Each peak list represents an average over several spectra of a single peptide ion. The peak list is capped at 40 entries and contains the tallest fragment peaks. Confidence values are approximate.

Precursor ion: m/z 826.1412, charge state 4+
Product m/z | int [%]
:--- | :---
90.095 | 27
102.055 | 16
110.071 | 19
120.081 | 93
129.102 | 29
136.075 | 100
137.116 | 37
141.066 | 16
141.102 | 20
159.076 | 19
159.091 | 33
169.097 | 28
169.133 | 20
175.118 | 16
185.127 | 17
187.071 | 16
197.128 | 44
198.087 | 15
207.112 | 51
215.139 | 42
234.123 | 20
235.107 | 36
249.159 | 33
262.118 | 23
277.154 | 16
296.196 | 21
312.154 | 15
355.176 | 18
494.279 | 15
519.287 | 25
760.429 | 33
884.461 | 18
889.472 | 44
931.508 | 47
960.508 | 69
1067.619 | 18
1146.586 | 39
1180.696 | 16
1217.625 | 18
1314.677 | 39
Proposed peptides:
1. GLNDVNC[+57.0215]ATSYDDVKAYTPAWAEQITGVSR	0.90
PTMs: carbamidomethylation on C7 | Formula: C142H217N39O50S | Monoisotopic mass: 3300.5357 Da | Intensity explained: 37% | Taxon: Escherichia coli | Order taken from the database: G1-T18, Q24-I25, T26-S29
Explained peaks:
- 102.055: immonium E
- 136.075: immonium Y
- 159.091: immonium W
- 175.118: y1
- 355.176: int PAW
- 519.287: y5
- 760.429: y7
- 889.472: y8
- 960.508: y9
- 1146.586: y10
- 1217.625: y11
- 1314.677: y12

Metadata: The sample under study is from Escherichia coli. MS/MS fragmentation: HCD.